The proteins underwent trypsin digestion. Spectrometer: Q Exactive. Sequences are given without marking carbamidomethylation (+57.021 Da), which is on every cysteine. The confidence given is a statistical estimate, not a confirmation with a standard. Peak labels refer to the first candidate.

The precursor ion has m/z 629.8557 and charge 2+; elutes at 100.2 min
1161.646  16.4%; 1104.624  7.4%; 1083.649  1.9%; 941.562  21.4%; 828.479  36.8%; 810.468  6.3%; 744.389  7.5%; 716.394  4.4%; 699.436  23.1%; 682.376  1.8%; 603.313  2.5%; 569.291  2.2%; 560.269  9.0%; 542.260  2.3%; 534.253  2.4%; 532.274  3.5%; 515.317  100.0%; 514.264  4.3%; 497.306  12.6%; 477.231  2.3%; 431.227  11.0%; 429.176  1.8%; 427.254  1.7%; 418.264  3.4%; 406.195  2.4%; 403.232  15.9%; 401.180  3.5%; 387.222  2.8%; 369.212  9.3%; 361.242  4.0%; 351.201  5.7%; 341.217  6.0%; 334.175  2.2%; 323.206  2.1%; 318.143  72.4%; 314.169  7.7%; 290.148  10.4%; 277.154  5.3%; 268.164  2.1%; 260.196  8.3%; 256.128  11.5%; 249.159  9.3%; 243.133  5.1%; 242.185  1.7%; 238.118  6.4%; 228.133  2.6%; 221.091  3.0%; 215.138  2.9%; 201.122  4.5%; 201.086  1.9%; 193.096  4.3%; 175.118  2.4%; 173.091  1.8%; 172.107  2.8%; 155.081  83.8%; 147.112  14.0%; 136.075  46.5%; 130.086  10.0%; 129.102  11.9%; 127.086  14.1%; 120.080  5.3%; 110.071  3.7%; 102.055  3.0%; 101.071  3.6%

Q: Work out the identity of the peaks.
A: [(102.055, "Imm-E"), (127.086, "a(2)"), (129.102, "y(1)-H2O"), (130.086, "y(1)-NH3"), (136.075, "Imm-Y"), (147.112, "y(1)"), (155.081, "b(2)"), (173.091, "internal-EA-CO"), (193.096, "internal-GY-CO"), (201.086, "internal-EA"), (215.138, "internal-TL"), (221.091, "internal-GY"), (238.118, "internal-PGT-H2O"), (242.185, "y(2)-H2O"), (243.133, "internal-LE"), (249.159, "internal-YL-CO"), (256.128, "internal-PGT"), (260.196, "y(2)"), (268.164, "internal-LPG"), (277.154, "internal-YL"), (290.148, "a(3)"), (314.169, "internal-LEA"), (318.143, "b(3)"), (334.175, "internal-GYL"), (341.217, "y(7)-H2O++"), (361.242, "y(3)"), (369.212, "internal-LPGT"), (403.232, "a(4)"), (406.195, "internal-YLE"), (418.264, "y(4)"), (427.254, "internal-LEAL"), (431.227, "b(4)"), (477.231, "internal-YLEA"), (497.306, "y(5)-H2O"), (515.317, "y(5)"), (532.274, "a(5)"), (542.260, "b(5)-H2O"), (560.269, "b(5)"), (699.436, "y(7)"), (716.394, "a(7)"), (744.389, "b(7)"), (810.468, "y(8)-H2O"), (828.479, "y(8)"), (941.562, "y(9)"), (1104.624, "y(10)"), (1161.646, "y(11)")]

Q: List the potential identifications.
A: PGYLEALPGTLK
Posterior probability: 0.99

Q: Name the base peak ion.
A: The identity of the m/z 515.317 peak is y(5): the last 5 residues (PGTLK), charge 1+.

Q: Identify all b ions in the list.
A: b2, b3, b4, b5 and b7.

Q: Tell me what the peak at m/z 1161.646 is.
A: m/z 1161.646 is assigned as y(11), that is, the last 11 residues (GYLEALPGTLK), charge 1+.